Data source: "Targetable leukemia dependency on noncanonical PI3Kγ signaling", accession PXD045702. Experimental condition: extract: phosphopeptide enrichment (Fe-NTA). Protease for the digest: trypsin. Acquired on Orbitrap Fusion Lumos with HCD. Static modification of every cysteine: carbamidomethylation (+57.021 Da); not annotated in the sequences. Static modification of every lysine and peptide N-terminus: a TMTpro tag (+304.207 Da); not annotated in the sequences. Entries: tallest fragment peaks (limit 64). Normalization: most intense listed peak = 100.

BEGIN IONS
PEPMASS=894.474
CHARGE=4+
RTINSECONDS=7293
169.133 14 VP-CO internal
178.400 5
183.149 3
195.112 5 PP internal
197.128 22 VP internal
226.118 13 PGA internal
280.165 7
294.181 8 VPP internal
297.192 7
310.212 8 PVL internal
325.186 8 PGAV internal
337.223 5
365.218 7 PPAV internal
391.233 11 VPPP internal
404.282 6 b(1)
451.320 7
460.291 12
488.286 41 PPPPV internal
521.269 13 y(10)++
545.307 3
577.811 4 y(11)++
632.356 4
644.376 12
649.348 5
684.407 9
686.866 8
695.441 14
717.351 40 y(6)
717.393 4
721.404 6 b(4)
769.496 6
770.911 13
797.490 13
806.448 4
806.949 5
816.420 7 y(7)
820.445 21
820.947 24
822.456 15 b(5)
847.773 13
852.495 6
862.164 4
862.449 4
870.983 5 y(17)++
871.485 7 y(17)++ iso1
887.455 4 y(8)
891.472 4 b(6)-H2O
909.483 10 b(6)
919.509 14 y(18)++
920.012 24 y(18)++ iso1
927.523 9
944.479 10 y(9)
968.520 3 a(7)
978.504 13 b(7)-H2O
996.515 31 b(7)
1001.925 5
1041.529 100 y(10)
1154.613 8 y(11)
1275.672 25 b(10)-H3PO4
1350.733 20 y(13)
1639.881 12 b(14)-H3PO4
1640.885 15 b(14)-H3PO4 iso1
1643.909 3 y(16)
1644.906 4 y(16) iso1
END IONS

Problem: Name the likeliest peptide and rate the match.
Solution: VSTETSSPLS(ph)PPAVPPPPVPVLPGAVPSQTER [95%]

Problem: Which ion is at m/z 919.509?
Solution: m/z 919.509 corresponds to y(18)++, i.e. the last 18 residues (PPPPVPVLPGAVPSQTER), charge 2+.

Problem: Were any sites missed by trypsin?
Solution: Missed cleavages: none.

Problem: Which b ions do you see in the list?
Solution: b1, b4, b5, b6 and b7.

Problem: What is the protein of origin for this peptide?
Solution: Ras and Rab interactor 1 (RIN1, Q13671), residues 249 to 280.